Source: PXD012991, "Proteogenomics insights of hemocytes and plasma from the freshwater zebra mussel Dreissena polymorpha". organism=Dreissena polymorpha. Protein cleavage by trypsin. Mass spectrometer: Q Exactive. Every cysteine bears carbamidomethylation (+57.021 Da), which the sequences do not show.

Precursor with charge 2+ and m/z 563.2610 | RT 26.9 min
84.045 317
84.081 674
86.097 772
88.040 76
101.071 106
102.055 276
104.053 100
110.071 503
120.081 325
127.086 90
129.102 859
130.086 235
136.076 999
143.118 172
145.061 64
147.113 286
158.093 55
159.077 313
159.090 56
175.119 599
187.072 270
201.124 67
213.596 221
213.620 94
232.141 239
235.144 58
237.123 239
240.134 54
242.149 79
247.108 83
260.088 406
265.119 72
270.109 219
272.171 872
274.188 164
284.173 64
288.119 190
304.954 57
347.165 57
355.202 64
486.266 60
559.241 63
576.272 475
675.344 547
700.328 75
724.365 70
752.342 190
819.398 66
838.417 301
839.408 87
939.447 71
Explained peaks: 175.119 [y1], 232.141 [y2], 576.272 [y5], 675.344 [y6], 838.417 [y7], 939.447 [y8], 187.072 [b2], 288.119 [b3], 158.093 [y1-17], 559.241 [y5-17], 270.109 [b3-18], 88.040 [a1], 159.077 [a2], 84.045 [imm. E-18], 102.055 [imm. E], 136.076 [imm. Y]
Interpretation: DATYVNTEGR (prob. 99%)
PTMs: none; Formula: C46H72N14O19; Mass error: -2.1 ppm; Intensity explained: 40%; Bond coverage: 6 of 9; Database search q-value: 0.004; Order not fixed by the main ion series: D1-A2, N6-E8